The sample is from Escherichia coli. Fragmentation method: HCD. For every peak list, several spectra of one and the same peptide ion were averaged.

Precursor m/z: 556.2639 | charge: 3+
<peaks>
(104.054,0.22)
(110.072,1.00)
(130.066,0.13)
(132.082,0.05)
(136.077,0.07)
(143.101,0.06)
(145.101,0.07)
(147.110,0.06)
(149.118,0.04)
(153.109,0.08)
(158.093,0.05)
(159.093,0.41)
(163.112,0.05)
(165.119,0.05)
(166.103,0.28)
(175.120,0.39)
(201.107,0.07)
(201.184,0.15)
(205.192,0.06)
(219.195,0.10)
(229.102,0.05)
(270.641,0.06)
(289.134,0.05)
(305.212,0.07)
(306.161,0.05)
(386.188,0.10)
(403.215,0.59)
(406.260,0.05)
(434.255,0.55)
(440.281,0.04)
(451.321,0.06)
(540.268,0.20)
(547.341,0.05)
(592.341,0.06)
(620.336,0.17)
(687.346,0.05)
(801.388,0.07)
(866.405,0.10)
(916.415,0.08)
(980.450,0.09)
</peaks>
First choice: [iTRAQ8plex]-EWMDNFHPMR (prob. 99%)
Chemical formula: C67[13C]7H107N20[15N]O19S2; Theoretical neutral mass: 1665.7699 Da; Bonds covered: 9 of 9; From protein: Ribosomal protein L11 methyltransferase (prmA, P0A8T1); Location: 98-107; Stretches of unproven order: none
Fragment assignments: {"imm H": 110.072, "y3": 403.215, "b1": 434.255, "imm W": 159.093, "y1": 175.120, "imm M": 104.054, "b2": 620.336, "y3-NH3": 386.188, "b4": 866.405, "b5": 980.450, "y7": 916.415, "y6": 801.388, "internal PM-CO": 201.107, "whole tag": 305.212, "a2": 592.341, "y4++": 270.641, "y1-NH3": 158.093, "y5": 687.346, "y2": 306.161, "internal PM": 229.102, "a1": 406.260, "y2-NH3": 289.134}